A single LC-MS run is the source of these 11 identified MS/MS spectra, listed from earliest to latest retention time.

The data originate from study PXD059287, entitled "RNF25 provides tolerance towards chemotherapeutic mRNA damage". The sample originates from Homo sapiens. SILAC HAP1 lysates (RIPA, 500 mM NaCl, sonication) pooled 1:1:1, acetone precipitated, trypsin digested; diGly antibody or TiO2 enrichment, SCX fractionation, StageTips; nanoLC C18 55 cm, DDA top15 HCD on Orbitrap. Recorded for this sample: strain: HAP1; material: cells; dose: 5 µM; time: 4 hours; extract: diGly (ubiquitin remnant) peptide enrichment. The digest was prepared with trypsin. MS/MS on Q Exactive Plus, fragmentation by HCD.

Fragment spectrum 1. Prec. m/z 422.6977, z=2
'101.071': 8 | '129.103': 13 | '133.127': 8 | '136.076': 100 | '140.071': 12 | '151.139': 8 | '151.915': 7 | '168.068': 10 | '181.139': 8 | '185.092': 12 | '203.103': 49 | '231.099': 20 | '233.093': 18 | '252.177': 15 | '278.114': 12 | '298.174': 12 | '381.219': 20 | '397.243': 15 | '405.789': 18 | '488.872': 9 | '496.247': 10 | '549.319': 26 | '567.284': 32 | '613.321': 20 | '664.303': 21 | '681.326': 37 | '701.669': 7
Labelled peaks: 181.14 -> y(1), 252.18 -> y(2), 381.22 -> y(3), 496.25 -> y(4), 567.28 -> y(5), 681.33 -> y(6), 278.11 -> b(2), 664.30 -> y(6)-NH3, 136.08 -> imm. Y
ID: YNADEAR[Label:13C(6)]
Confidence: 99%
Modified residues: a heavy SILAC label on R7
Formula: C28[13C]6H51N11O14
Theoretical neutral mass: 843.3818 Da
Backbone bonds with an ion: 6 of 6

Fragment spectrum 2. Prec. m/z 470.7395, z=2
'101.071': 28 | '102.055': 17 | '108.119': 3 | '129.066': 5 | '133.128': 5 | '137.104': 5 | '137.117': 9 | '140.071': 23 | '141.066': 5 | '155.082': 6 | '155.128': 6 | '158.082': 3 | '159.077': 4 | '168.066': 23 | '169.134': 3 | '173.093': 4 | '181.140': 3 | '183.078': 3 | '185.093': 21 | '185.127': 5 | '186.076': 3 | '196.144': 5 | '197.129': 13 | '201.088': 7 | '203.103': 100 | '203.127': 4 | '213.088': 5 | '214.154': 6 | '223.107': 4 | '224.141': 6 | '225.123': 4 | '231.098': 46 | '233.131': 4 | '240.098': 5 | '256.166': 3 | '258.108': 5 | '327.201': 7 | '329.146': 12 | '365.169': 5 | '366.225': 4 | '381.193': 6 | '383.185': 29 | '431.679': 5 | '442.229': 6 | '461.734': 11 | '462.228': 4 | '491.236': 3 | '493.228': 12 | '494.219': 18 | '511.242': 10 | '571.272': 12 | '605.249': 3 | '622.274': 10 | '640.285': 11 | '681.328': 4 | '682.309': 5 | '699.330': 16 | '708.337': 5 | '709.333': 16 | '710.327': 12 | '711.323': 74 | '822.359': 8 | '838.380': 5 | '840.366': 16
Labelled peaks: 185.13 -> y(1), 256.17 -> y(2), 327.20 -> y(3), 442.23 -> y(4), 571.27 -> y(5), 699.33 -> y(6), 682.31 -> y(6)-NH3, 224.14 -> b(2)-H2O, 225.12 -> b(2)-NH3, 101.07 -> a(1), 214.15 -> a(2), 461.73 -> precursor-H2O(2+), 462.23 -> precursor-NH3(2+), 102.06 -> imm. E
ID: QLQEDAAR[Label:13C(6)15N(4)]
Confidence: 95%
Modified residues: a heavy SILAC label on R8
Formula: C31[13C]6H63N9[15N]4O15
Theoretical neutral mass: 939.4649 Da
Backbone bonds with an ion: 6 of 7
Species: Homo sapiens

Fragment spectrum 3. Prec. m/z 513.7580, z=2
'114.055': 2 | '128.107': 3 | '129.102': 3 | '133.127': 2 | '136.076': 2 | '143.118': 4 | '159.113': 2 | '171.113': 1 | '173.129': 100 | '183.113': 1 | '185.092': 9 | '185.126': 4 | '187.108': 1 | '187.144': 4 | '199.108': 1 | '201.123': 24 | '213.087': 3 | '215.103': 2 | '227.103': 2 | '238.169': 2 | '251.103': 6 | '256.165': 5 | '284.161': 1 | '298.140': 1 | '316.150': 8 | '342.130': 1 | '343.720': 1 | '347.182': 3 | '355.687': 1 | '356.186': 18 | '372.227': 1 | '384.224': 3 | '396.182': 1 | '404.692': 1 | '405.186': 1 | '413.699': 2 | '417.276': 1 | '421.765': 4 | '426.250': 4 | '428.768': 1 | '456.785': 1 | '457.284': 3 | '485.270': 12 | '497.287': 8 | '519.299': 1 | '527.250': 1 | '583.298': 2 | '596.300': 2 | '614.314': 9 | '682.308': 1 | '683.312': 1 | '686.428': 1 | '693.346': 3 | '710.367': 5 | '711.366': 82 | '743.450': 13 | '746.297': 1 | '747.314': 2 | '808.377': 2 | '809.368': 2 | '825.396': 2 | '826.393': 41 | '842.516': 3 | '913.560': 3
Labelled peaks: 185.13 -> y(1), 256.17 -> y(2), 384.22 -> y(3), 485.27 -> y(4), 614.31 -> y(5), 711.37 -> y(6), 356.19 -> y(6)(2+), 826.39 -> y(7), 413.70 -> y(7)(2+), 201.12 -> b(2), 316.15 -> b(3), 596.30 -> y(5)-H2O, 347.18 -> y(6)-H2O(2+), 808.38 -> y(7)-H2O, 809.37 -> y(7)-NH3, 404.69 -> y(7)-H2O(2+), 405.19 -> y(7)-NH3(2+), 183.11 -> b(2)-H2O, 298.14 -> b(3)-H2O, 173.13 -> a(2), 185.09 -> internal-DP-CO, 187.11 -> internal-VD-CO, 199.11 -> internal-PE-CO, 213.09 -> internal-DP, 215.10 -> internal-VD, 227.10 -> internal-PE, 342.13 -> internal-DPE
ID: TVDPETQAR[Label:13C(6)15N(4)]
Confidence: 99%
Modified residues: a heavy SILAC label on R9
Formula: C35[13C]6H69N9[15N]4O17
Theoretical neutral mass: 1025.5017 Da
Backbone bonds with an ion: 7 of 8

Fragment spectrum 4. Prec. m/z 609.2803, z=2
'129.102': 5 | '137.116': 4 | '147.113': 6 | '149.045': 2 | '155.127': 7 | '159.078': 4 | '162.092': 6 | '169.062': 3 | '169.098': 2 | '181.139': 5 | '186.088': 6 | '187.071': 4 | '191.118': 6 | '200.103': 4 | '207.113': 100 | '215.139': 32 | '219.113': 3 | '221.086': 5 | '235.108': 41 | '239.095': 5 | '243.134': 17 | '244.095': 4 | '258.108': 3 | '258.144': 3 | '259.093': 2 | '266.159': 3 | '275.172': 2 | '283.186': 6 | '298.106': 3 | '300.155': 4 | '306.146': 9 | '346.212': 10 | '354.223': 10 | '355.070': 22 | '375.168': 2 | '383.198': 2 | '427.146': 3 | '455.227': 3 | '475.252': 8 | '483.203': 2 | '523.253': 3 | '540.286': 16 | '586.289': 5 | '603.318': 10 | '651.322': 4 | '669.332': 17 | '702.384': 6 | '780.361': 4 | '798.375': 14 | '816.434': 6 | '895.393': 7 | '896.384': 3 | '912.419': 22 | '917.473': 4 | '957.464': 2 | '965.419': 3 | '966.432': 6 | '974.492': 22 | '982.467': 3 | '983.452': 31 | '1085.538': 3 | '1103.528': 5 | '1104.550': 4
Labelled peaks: 155.13 -> y(1), 283.19 -> y(2), 354.22 -> y(3), 540.29 -> y(5), 669.33 -> y(6), 798.38 -> y(7), 912.42 -> y(8), 983.45 -> y(9), 235.11 -> b(2), 306.15 -> b(3), 137.12 -> y(1)-H2O, 266.16 -> y(2)-NH3, 651.32 -> y(6)-H2O, 780.36 -> y(7)-H2O, 895.39 -> y(8)-NH3, 966.43 -> y(9)-NH3, 207.11 -> a(2), 159.08 -> internal-EG-CO, 169.06 -> internal-EG-H2O, 186.09 -> internal-AN, 187.07 -> internal-EG, 191.12 -> internal-FA-CO, 200.10 -> internal-AQ, 219.11 -> internal-FA, 244.10 -> internal-NE, 258.11 -> internal-GEA, 259.09 -> internal-EE
ID: SFANEEGEAQK[Label:13C(6)15N(2)]
Confidence: 99%
Modified residues: a heavy SILAC label on K11
Formula: C44[13C]6H76N12[15N]2O21
Theoretical neutral mass: 1216.5451 Da
Backbone bonds with an ion: 8 of 10
Species: Homo sapiens

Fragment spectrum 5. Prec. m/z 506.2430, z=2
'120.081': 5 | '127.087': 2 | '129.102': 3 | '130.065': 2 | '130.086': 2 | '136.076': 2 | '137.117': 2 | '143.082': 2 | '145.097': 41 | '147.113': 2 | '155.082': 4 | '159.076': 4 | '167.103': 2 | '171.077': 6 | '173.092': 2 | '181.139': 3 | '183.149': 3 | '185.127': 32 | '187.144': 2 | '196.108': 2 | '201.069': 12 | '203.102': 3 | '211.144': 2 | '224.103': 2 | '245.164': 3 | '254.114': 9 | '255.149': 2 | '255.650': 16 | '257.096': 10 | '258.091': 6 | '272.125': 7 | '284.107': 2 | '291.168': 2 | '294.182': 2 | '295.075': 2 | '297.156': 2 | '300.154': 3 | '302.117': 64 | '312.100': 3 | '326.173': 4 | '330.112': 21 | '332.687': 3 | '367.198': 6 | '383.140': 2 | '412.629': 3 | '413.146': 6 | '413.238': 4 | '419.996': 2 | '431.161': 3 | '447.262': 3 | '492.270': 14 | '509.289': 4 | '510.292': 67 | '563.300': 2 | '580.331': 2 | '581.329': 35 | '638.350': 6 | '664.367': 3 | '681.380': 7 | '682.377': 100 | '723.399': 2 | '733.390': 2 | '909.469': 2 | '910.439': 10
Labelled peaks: 185.13 -> y(1), 300.15 -> y(2), 413.24 -> y(3), 510.29 -> y(4), 255.65 -> y(4)(2+), 581.33 -> y(5), 291.17 -> y(5)(2+), 682.38 -> y(6), 910.44 -> y(7), 330.11 -> b(2), 431.16 -> b(3), 664.37 -> y(6)-H2O, 332.69 -> y(6)-H2O(2+), 312.10 -> b(2)-H2O, 413.15 -> b(3)-H2O, 302.12 -> a(2), 145.10 -> internal-TA-CO, 155.08 -> internal-TA-H2O, 173.09 -> internal-TA, 183.15 -> internal-PL-CO, 211.14 -> internal-PL, 326.17 -> internal-PLD
ID: TC[+125.0477]TAPLDR[+10.0083]
Confidence: 90%
Species: Homo sapiens

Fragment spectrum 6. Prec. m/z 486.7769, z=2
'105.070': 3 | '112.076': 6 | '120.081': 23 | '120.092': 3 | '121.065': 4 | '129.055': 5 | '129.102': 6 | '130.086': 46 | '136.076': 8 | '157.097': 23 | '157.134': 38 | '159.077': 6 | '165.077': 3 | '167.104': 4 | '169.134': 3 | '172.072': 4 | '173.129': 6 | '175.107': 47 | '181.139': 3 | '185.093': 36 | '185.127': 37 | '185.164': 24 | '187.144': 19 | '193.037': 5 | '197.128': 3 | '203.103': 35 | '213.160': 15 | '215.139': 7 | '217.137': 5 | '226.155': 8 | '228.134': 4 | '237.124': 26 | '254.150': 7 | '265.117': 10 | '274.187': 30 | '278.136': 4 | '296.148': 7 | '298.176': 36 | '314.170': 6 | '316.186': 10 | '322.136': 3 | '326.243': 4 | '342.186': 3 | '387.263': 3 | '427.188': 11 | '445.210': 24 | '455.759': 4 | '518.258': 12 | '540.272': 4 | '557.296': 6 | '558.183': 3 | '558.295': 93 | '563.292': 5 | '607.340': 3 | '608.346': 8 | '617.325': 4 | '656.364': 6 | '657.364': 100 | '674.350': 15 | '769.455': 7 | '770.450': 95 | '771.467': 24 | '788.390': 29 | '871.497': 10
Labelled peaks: 185.13 -> y(1), 314.17 -> y(2), 445.21 -> y(3), 558.30 -> y(4), 657.36 -> y(5), 770.45 -> y(6), 871.50 -> y(7), 203.10 -> b(2), 316.19 -> b(3), 185.09 -> b(2)-H2O, 298.18 -> b(3)-H2O, 175.11 -> a(2), 185.16 -> internal-LV-CO, 187.14 -> internal-TL-CO, 197.13 -> internal-TL-H2O, 213.16 -> internal-LV, 215.14 -> internal-TL, 326.24 -> internal-LVI
ID: TTLVIMER[Label:13C(6)15N(4)]
Confidence: 99%
Modified residues: a heavy SILAC label on R8
Formula: C35[13C]6H75N7[15N]4O13S
Theoretical neutral mass: 971.5349 Da
Backbone bonds with an ion: 7 of 7
Species: Homo sapiens

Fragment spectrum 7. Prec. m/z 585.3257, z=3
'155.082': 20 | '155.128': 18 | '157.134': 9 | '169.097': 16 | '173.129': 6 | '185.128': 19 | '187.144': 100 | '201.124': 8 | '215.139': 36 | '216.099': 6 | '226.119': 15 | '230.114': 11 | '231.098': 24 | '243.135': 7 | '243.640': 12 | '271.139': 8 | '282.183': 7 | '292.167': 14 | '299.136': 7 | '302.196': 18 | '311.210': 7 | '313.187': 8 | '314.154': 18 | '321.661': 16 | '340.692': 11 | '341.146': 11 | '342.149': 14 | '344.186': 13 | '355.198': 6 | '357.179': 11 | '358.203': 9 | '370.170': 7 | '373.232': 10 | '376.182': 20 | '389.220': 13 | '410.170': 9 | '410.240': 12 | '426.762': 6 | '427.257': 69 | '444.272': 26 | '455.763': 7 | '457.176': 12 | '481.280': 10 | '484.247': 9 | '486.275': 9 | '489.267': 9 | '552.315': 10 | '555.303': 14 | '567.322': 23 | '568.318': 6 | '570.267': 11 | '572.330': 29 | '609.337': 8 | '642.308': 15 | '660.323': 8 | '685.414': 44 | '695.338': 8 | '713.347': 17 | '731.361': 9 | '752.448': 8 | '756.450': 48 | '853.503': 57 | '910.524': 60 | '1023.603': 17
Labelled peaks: 155.13 -> y(1), 302.20 -> y(2), 373.23 -> y(3), 444.27 -> y(4), 572.33 -> y(5), 685.41 -> y(6), 756.45 -> y(7), 853.50 -> y(8), 427.26 -> y(8)(2+), 910.52 -> y(9), 455.76 -> y(9)(2+), 1023.60 -> y(10), 215.14 -> b(2), 344.19 -> b(3), 660.32 -> b(6), 731.36 -> b(7), 555.30 -> y(5)-NH3, 642.31 -> b(6)-H2O, 713.35 -> b(7)-H2O, 187.14 -> a(2), 155.08 -> internal-GP, 157.13 -> internal-AL-CO, 169.10 -> internal-PA, 185.13 -> internal-AL, 216.10 -> internal-QS, 226.12 -> internal-GPA, 230.11 -> internal-TQ, 231.10 -> internal-ET, 243.14 -> internal-LE, 271.14 -> internal-QAA, 282.18 -> internal-PAL, 313.19 -> internal-ALQ, 410.24 -> internal-PALQ, 481.28 -> internal-PALQA, 552.32 -> internal-PALQAA
ID: TLETQSALGPALQAAFK[Label:13C(6)15N(2)]
Confidence: 99%
Modified residues: a heavy SILAC label on K17
Formula: C72[13C]6H128N18[15N]2O25
Theoretical neutral mass: 1752.9501 Da
Backbone bonds with an ion: 13 of 16
Species: Homo sapiens

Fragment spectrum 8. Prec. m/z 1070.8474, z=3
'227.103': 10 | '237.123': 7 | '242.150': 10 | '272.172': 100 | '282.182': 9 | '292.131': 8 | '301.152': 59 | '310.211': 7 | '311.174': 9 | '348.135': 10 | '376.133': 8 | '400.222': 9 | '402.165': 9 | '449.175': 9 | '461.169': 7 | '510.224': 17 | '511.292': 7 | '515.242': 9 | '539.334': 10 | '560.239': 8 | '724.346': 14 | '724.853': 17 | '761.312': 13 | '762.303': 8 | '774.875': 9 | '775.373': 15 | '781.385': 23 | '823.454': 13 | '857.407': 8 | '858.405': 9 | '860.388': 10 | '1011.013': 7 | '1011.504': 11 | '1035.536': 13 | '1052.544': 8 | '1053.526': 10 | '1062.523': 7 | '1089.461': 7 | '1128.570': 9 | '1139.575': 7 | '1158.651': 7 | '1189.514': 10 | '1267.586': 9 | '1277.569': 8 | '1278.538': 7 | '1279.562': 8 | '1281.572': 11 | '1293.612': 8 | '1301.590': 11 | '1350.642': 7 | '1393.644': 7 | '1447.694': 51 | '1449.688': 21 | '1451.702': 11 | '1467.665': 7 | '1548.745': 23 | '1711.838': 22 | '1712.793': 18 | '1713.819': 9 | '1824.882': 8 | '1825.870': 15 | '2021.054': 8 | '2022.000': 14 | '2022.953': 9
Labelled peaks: 823.45 -> y(6), 1035.54 -> y(8), 1293.61 -> y(10), 1350.64 -> y(11), 1447.69 -> y(12), 724.35 -> y(12)(2+), 1548.75 -> y(13), 774.88 -> y(13)(2+), 1824.88 -> y(15), 1011.01 -> y(17)(2+), 301.15 -> b(3), 400.22 -> b(4), 515.24 -> b(5), 761.31 -> b(7), 860.39 -> b(8), 1189.51 -> b(11), 310.21 -> internal-PVL, 311.17 -> internal-NPV, 461.17 -> internal-VDDM, 510.22 -> internal-PGEEP, 724.85 -> y(12)(2+) 13C, 775.37 -> y(13)(2+) 13C
ID: SNVVDDMVQSNPVLYTPGEEPDHC[+125.0477]VVIK as its M+1 isotope
Confidence: 90%
Species: Homo sapiens

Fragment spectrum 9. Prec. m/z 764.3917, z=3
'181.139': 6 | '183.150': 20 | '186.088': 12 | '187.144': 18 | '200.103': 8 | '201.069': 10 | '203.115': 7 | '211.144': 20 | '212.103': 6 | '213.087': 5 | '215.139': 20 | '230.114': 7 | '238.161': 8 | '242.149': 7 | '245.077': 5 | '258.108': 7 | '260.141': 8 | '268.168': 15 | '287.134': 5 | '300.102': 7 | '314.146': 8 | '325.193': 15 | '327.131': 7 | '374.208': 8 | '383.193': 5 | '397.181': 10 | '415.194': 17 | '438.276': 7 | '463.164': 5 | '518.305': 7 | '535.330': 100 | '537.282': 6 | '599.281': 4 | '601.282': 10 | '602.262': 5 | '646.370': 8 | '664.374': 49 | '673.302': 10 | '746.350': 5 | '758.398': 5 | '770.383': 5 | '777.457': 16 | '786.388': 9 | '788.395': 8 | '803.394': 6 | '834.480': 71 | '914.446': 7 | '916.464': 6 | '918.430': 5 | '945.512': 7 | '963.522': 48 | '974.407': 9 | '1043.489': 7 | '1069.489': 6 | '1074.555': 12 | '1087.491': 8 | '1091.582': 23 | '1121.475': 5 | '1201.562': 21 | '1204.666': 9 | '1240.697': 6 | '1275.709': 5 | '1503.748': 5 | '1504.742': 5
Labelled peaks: 181.14 -> y(1), 238.16 -> y(2), 325.19 -> y(3), 438.28 -> y(4), 535.33 -> y(5), 268.17 -> y(5)(2+), 664.37 -> y(6), 777.46 -> y(7), 834.48 -> y(8), 963.52 -> y(9), 1091.58 -> y(10), 1204.67 -> y(11), 1275.71 -> y(12), 1503.75 -> y(13), 186.09 -> b(3), 314.15 -> b(4), 415.19 -> b(5), 788.40 -> b(8), 1087.49 -> b(10), 518.31 -> y(5)-NH3, 945.51 -> y(9)-H2O, 1074.56 -> y(10)-NH3, 397.18 -> b(5)-H2O, 770.38 -> b(8)-H2O, 1069.49 -> b(10)-H2O, 183.15 -> internal-PL-CO, 200.10 -> internal-AQ, 211.14 -> internal-PL, 212.10 -> internal-QT-H2O, 230.11 -> internal-QT, 242.15 -> internal-LQ, 258.11 -> internal-QE, 300.10 -> internal-C[+125.0477]A, 374.21 -> internal-PLY, 463.16 -> internal-YC[+125.0477]A, 602.26 -> internal-PLYC[+125.0477], 673.30 -> internal-PLYC[+125.0477]A, 786.39 -> internal-PLYC[+125.0477]AL, 1504.74 -> y(13) 13C
ID: GGAQTPLYC[+125.0477]ALQEGIEPLSGR[+6.0201]
Confidence: 90%
Species: Homo sapiens

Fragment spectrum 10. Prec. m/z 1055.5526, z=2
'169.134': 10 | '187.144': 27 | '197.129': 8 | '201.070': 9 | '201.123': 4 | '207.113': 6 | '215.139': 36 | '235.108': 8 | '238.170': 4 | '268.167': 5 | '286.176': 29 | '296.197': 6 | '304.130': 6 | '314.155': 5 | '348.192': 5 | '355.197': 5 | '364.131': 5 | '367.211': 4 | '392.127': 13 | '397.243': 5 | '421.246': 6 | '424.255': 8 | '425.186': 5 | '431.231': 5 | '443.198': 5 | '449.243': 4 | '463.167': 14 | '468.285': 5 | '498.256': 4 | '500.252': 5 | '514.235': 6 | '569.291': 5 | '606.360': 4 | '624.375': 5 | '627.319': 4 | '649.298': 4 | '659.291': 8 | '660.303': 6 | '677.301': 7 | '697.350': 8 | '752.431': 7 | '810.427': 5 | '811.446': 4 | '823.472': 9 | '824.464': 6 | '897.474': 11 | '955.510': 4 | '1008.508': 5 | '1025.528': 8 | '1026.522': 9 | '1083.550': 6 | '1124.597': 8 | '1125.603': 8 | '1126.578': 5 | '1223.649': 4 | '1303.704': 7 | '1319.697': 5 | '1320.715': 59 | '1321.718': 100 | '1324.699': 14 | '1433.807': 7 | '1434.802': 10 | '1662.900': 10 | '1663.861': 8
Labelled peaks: 238.17 -> y(2), 367.21 -> y(3), 498.26 -> y(4), 569.29 -> y(5), 697.35 -> y(6), 810.43 -> y(7), 897.47 -> y(8), 1025.53 -> y(9), 1124.60 -> y(10), 1223.65 -> y(11), 1320.72 -> y(12), 1433.81 -> y(13), 215.14 -> b(2), 286.18 -> b(3), 449.24 -> b(4), 677.30 -> b(5), 1008.51 -> y(9)-NH3, 1303.70 -> y(12)-NH3, 197.13 -> b(2)-H2O, 268.17 -> b(3)-H2O, 431.23 -> b(4)-H2O, 659.29 -> b(5)-H2O, 187.14 -> a(2), 421.25 -> a(4), 649.30 -> a(5), 201.12 -> internal-SL, 207.11 -> internal-AY-CO, 235.11 -> internal-AY, 296.20 -> internal-PVV, 348.19 -> internal-LAY, 364.13 -> internal-YC[+125.0477]-CO, 392.13 -> internal-YC[+125.0477], 424.26 -> internal-PVVQ, 463.17 -> internal-AYC[+125.0477], 624.38 -> internal-PVVQSL, 1125.60 -> y(10) 13C, 1434.80 -> y(13) 13C
ID: TLAYC[+125.0477]IPVVQSLQAMESK[+4.0251]
Confidence: 90%
Species: Homo sapiens

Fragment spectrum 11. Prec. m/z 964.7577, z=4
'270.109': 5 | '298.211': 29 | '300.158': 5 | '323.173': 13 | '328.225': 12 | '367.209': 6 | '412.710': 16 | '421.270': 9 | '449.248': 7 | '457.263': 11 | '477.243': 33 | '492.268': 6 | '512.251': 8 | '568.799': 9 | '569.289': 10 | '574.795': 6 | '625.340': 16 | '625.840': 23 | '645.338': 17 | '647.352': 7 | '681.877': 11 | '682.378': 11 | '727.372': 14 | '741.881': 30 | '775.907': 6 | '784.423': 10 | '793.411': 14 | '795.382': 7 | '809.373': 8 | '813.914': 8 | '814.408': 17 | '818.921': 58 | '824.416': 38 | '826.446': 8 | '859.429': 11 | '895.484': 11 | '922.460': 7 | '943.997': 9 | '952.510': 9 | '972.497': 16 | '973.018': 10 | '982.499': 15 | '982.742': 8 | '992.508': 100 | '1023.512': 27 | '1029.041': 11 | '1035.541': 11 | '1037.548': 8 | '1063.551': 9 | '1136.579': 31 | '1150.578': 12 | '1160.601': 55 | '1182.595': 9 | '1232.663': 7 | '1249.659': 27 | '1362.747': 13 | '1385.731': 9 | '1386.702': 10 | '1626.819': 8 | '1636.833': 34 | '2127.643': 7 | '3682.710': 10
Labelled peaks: 814.41 -> y(7), 982.50 -> y(9), 1150.58 -> y(11), 1626.82 -> y(16), 813.91 -> y(16)(2+), 328.23 -> b(3), 457.26 -> b(4), 1023.51 -> b(10), 1136.58 -> b(11), 1249.66 -> b(12), 1362.75 -> b(13)
ID: TLLEGPDPAELLLM[Oxidation]GSYLGK[GG]PGPPQPAPAPEGQDLR as its M+1 isotope
Confidence: 90%
Modified residues: oxidation on M14 and a diglycine remnant of ubiquitin on K20
Formula: C171H272N44O55S
Theoretical neutral mass: 3853.9560 Da
Backbone bonds with an ion: 10 of 35
Species: Homo sapiens